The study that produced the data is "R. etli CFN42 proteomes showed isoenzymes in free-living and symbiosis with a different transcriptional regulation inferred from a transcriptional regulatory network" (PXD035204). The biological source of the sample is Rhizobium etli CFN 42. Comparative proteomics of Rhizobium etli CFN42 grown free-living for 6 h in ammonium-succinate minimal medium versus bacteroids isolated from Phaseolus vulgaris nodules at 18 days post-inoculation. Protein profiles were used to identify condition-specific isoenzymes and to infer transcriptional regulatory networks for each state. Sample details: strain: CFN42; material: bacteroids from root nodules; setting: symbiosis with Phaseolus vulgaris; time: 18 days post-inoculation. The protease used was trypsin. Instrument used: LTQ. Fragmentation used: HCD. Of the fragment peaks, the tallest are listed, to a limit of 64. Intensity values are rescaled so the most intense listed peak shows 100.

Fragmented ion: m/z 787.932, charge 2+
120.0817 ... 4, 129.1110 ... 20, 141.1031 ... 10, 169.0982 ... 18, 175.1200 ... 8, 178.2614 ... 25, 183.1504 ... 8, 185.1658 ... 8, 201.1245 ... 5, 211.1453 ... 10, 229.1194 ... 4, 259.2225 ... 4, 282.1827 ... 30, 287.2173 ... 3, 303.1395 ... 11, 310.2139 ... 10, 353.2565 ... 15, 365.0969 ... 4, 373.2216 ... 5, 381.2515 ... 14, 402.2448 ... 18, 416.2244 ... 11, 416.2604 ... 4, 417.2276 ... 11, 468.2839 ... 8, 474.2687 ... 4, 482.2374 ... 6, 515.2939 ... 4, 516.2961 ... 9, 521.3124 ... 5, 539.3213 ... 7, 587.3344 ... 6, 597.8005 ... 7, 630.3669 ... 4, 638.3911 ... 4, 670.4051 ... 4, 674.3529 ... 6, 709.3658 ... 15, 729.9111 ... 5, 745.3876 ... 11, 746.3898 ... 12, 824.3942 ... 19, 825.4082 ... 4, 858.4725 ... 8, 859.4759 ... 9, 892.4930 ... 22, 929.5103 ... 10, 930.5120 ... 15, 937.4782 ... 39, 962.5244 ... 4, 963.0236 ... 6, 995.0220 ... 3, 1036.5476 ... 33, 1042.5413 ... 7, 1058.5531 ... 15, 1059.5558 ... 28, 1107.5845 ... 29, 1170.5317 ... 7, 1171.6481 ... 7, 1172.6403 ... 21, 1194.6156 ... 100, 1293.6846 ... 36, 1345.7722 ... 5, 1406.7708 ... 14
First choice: APLVSAVLDNLGYSR
Match probability: 99%
Modified residues: none | Calculated monoisotopic mass: 1573.8464 Da | Explained intensity: 55% | Bond coverage: 10 of 14 | Protein match: Methylenetetrahydrofolate reductase (metF, Q2K697) | Protein's organism: Rhizobium etli | Neutral mass: 1573.849 Da | Order taken from the database: A1-P2, N10-L11, G12-S14
Assigned peaks:
141.10  a2
169.10  b2
175.12  y1
183.15  internal PL-CO
201.12  internal LD-CO
211.15  internal PL
229.12  internal LD
282.18  b3
310.21  internal PLV
353.26  a4
381.25  b4
468.28  b5
482.24  y4
521.31  b6-H2O
539.32  b6
638.39  b7
709.37  y6
824.39  y7
937.48  y8
1036.55  y9
1107.58  y10
1194.62  y11
1293.68  y12
1406.77  y13